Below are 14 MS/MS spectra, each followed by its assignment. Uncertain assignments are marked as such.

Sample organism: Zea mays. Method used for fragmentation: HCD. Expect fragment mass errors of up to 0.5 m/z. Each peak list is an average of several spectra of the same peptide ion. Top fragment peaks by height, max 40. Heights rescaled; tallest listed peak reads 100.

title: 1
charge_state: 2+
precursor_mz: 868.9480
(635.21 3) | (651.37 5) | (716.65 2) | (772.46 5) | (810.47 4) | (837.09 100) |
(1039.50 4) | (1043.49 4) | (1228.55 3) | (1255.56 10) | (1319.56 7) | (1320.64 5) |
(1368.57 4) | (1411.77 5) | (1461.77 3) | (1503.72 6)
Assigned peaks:
  1319.56 b(11)
  1320.64 b(11) M+1
  1503.72 b(13)
Peptide call: EM[Oxidation]PSRPYLLSELASK (0.60)

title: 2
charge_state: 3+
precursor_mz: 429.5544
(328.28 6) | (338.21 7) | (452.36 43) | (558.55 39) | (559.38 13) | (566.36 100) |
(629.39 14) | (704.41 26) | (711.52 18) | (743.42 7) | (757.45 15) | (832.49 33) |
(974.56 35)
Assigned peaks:
  328.28 y(4)-H2O
  452.36 y(9)^2
  558.55 y(12)^2
  566.36 y(6)
  832.49 y(8)
  974.56 y(10)
Peptide call: AVAAAAEHGYAGAK (0.90)
Monoisotopic mass: 1285.6415 Da; Order not fixed by the main ion series: A1-V2, E7-H8, G9-K14

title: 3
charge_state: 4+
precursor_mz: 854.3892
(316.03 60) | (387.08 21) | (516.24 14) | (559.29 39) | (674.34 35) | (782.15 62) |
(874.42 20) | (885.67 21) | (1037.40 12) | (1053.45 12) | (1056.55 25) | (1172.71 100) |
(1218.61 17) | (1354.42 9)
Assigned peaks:
  316.03 b(3)
  387.08 b(4)
  559.29 y(5)
  674.34 y(6)
  782.15 y(22)^3
  874.42 y(8)
  1037.40 b(30)-H2O^3 or b(30)-NH3^3
  1053.45 b(10)-H2O
  1172.71 y(22)^2
  1354.42 y(12)
Peptide call: AEDAQEADKLPAGESDQASM[Oxidation]HSQQEADVTALR (0.60)

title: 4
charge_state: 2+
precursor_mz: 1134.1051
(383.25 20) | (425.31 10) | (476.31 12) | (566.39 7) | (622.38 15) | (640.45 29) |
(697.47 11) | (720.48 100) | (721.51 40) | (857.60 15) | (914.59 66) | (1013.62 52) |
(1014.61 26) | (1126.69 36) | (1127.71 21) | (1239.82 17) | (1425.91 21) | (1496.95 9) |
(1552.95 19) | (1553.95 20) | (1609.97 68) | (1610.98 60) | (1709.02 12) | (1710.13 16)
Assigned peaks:
  383.25 b(4)-H2O
  476.31 y(4)
  640.45 b(7)-H2O
  697.47 b(8)-H2O
  720.48 y(6)
  721.51 y(6) M+1
  857.60 y(7)
  914.59 y(8) or b(11)
  1013.62 y(9)
  1014.61 y(9) M+1
  1126.69 y(10)
  1127.71 y(10) M+1
  1239.82 y(11)
  1552.95 y(15)
  1553.95 y(15) M+1
  1609.97 y(16)
  1610.98 y(16) M+1
  1709.02 y(17)
  1710.13 y(17) M+1
Peptide call: DLTAGTVGGAANLIVGHPFDTIK (0.90)
Monoisotopic mass: 2266.1957 Da; Order not fixed by the main ion series: D1-T6, G9-N12, V15-G16, P18-F19, D20-K23

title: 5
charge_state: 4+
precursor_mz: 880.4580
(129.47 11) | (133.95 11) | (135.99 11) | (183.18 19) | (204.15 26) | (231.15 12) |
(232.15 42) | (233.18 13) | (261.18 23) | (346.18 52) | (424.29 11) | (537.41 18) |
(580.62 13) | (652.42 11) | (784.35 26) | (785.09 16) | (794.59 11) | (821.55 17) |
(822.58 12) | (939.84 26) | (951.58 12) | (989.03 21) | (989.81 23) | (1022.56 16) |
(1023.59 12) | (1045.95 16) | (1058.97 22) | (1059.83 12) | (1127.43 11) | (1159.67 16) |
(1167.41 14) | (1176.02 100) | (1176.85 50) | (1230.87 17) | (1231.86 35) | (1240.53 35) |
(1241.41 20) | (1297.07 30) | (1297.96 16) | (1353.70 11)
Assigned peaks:
  135.99 Imm-Y
  204.15 a(2)
  232.15 b(2)
  261.18 y(2)
  346.18 b(3)
  424.29 y(3)
  537.41 y(4)
  580.62 y(10)^2
  652.42 y(5)
  784.35 y(21)^3
  939.84 y(17)^2
  951.58 y(8)
  1022.56 y(9)
  1045.95 y(19)^2
  1058.97 y(29)^3
  1127.43 y(20)^2
  1159.67 y(10)
  1176.02 y(21)^2
  1240.53 y(22)^2
  1297.07 y(23)^2
  1353.70 y(24)^2
Peptide call: C[Carbamidomethyl]ANPIGNSLIEPYIVGHNLLLAHAEAVDLYNK (0.99)
Monoisotopic mass: 3517.8028 Da; Order not fixed by the main ion series: C1-A2, P4-S8, I14-V15, G16-A22, E25-V27, N31-K32

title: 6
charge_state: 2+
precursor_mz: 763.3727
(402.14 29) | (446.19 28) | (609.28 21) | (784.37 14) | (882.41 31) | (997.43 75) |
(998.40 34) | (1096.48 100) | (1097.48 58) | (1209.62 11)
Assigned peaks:
  402.14 a(4)
  446.19 y(4)
  609.28 y(5)
  882.41 y(8)
  997.43 y(9)
  998.40 y(9) M+1
  1096.48 y(10)
  1097.48 y(10) M+1
  1209.62 y(11)
Peptide call: DSNIVDVSSYGELK (0.90)
Monoisotopic mass: 1524.7308 Da; Order not fixed by the main ion series: D1-N3, V7-S9, G11-K14

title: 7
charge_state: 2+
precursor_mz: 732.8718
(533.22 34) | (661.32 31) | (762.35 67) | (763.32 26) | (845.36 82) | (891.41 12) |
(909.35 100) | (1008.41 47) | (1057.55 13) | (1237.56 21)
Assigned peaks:
  533.22 y(5)
  661.32 y(6)
  762.35 y(7)
  763.32 y(7) M+1
  891.41 y(8)-H2O
  909.35 y(8)
  1008.41 y(9)
Peptide call: DIDLVM[Oxidation]TQASVTR (0.90)
Monoisotopic mass: 1463.7290 Da; Order not fixed by the main ion series: D1-L4, A9-R13

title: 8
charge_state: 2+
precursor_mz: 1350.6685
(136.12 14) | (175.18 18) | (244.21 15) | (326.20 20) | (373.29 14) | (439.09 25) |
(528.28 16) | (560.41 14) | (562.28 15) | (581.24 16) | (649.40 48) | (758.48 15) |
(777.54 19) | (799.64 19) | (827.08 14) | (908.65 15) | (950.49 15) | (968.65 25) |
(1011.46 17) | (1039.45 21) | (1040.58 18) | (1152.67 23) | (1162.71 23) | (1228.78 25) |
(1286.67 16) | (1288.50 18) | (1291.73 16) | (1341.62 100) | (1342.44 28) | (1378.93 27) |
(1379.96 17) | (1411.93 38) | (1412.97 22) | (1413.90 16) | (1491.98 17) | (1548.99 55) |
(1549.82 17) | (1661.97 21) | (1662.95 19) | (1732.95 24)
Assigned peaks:
  136.12 Imm-Y
  175.18 y(1)
  439.09 y(3)
  528.28 b(5)-H2O
  649.40 y(5)
  777.54 y(6)
  950.49 b(9)-H2O
  968.65 b(9)
  1011.46 a(10)
  1039.45 b(10)
  1152.67 b(11)
  1162.71 y(10)
  1228.78 y(23)^2
  1291.73 y(11)
  1341.62 precursor-H2O^2
  1378.93 y(12)
  1379.96 y(12) M+1
  1491.98 y(13)
  1548.99 y(14)
  1549.82 y(14) M+1
  1661.97 y(15)
  1662.95 y(15) M+1
  1732.95 y(16)
Peptide call: EDMLGGVEHALGLSEGSLQQPIYTR (0.99)
Monoisotopic mass: 2699.3225 Da; Order not fixed by the main ion series: E1-D2, M3-H9, G16-Q19, P21-I22, Y23-T24

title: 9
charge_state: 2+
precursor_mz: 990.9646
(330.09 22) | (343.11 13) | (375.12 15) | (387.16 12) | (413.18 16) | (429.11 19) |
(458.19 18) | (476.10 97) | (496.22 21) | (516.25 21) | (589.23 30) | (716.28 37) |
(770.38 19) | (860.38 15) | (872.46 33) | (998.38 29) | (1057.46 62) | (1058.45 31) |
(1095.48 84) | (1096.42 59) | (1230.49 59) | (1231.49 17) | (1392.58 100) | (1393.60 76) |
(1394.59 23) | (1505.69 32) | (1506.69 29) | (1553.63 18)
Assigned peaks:
  458.19 b(4)-H2O
  476.10 b(4)
  516.25 y(4)
  589.23 b(5)
  860.38 y(15)^2
  1057.46 y(9)
  1058.45 y(9) M+1
  1392.58 y(12)
  1393.60 y(12) M+1
  1505.69 y(13)
  1506.69 y(13) M+1
Peptide call: C[Carbamidomethyl]TDVIYGDTPDDIVEIR (0.90)
Monoisotopic mass: 1979.9146 Da; Order not fixed by the main ion series: C1-T2, D3-V4, Y6-D8, T9-I13, V14-R17

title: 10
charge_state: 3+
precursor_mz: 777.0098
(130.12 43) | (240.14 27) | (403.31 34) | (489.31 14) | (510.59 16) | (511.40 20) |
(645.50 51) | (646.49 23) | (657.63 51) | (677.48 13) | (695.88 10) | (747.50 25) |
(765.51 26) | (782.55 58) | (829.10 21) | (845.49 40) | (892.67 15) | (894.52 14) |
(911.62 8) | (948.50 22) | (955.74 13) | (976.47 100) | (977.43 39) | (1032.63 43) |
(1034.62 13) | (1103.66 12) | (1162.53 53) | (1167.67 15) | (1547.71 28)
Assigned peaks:
  403.31 y(4)
  489.31 b(4)
  645.50 y(6)
  657.63 y(16)^3
  677.48 y(11)^2
  695.88 y(17)^3
  765.51 y(7)-NH3 or b(12)-H2O^2
  782.55 y(7)
  845.49 b(7)
  892.67 y(8)-H2O
  948.50 a(8)
  976.47 b(8)
  977.43 b(8) M+1
  1162.53 b(9)
  1167.67 y(10)
  1547.71 b(12)
Peptide call: DEDEREAMWEQQHELGAQK (0.90)
Monoisotopic mass: 2328.0077 Da; Order not fixed by the main ion series: D1-E2, R5-A7, E10-Q12, E14-L15, G16-K19

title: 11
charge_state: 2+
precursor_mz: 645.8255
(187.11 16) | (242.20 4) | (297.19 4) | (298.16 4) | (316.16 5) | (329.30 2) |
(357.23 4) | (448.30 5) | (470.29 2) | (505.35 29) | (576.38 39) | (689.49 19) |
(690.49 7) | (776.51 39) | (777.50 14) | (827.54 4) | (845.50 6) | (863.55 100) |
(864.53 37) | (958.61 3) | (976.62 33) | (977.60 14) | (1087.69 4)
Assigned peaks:
  187.11 b(2)
  297.19 b(3)-H2O
  298.16 b(3)-NH3
  448.30 y(3)
  505.35 y(4)
  576.38 y(5)
  689.49 y(6)
  690.49 y(6) M+1
  776.51 y(7)
  777.50 y(7) M+1
  845.50 y(8)-H2O
  863.55 y(8)
  864.53 y(8) M+1
  958.61 y(9)-H2O
  976.62 y(9)
  977.60 y(9) M+1
  1087.69 y(10)-NH3
Peptide call: ADQLSSLAGSWR (0.99)
Monoisotopic mass: 1289.6364 Da; Order not fixed by the main ion series: A1-D2, S10-R12

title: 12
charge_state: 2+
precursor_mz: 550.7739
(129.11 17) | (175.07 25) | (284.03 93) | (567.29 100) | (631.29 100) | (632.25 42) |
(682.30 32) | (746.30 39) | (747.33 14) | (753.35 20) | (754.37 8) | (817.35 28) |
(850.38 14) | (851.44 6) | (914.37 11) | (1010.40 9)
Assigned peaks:
  175.07 y(1)
  284.03 b(3)
  567.29 b(6)
  631.29 y(5)
  632.25 y(5) M+1
  746.30 y(6)
  747.33 y(6) M+1
  817.35 y(7)
  914.37 y(8)
Peptide call: DAPADPIVM[Oxidation]R (0.99)
Monoisotopic mass: 1099.5332 Da; Order not fixed by the main ion series: D1-A2, I7-M9

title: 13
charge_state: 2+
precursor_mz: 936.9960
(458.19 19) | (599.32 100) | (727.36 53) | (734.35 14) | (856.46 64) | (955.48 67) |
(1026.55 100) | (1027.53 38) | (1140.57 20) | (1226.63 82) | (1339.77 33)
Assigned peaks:
  599.32 y(7)
  727.36 y(8)
  734.35 b(7)
  856.46 y(9)
  955.48 y(10)
  1026.55 y(11)
  1027.53 y(11) M+1
  1226.63 y(13)
  1339.77 y(14)
Peptide call: DLSSMLSLAVEKPGAAAGR (0.90)
Monoisotopic mass: 1871.9775 Da; Order not fixed by the main ion series: D1-M5, P13-R19

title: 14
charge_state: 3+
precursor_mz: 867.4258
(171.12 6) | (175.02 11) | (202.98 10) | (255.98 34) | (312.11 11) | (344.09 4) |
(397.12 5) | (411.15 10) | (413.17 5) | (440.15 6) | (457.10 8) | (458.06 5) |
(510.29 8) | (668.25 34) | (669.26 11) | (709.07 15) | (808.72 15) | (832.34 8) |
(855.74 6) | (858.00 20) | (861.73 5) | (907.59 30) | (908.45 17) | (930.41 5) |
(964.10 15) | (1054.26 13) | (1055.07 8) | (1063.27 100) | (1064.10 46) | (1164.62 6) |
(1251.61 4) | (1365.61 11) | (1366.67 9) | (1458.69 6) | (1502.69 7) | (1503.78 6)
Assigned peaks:
  175.02 a(2)
  202.98 b(2)
  255.98 b(3)-H2O
  344.09 b(4)-NH3
  397.12 y(3)
  668.25 y(6)
  669.26 y(6) M+1
  709.07 y(20)^3
  808.72 y(15)^2
  858.00 y(16)^2
  861.73 precursor-H2O^3
  907.59 y(17)^2
  930.41 y(8)
  964.10 y(18)^2
  1054.26 y(20)-H2O^2
  1063.27 y(20)^2
  1251.61 y(11)
  1365.61 y(13)
  1366.67 y(13) M+1
  1502.69 y(14)
  1503.78 y(14) M+1
Peptide call: DSASN[Deamidated]PTIVVLHGGPHSVYPSSYSK (0.99)
Monoisotopic mass: 2599.2554 Da; Order not fixed by the main ion series: D1-S2, A3-N5, P6-T7, P15-S17, V18-Y19, P20-S22, Y23-K25